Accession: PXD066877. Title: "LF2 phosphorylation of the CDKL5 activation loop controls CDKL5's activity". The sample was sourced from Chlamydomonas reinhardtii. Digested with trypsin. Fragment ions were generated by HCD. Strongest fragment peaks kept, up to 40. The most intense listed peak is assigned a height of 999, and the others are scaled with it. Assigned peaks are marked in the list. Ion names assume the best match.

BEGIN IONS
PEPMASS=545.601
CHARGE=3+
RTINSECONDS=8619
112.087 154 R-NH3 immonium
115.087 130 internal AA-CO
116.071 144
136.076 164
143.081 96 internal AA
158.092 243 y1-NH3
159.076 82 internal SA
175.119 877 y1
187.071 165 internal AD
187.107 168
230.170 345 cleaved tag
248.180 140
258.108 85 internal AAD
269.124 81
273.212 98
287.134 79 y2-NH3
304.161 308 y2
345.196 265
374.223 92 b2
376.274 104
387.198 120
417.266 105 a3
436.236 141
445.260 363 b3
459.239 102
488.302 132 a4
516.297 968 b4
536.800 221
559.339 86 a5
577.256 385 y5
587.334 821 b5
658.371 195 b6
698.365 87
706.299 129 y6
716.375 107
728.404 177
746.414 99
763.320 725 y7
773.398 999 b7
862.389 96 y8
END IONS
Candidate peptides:
- [TMT6plex]-GSAAAADVGEGSEER (confident, 99%)
Molecular formula: C62[13C]4H108N19[15N]O28
Theoretical neutral mass: 1633.7746 Da
Order taken from the database: G1-S2, G11-E13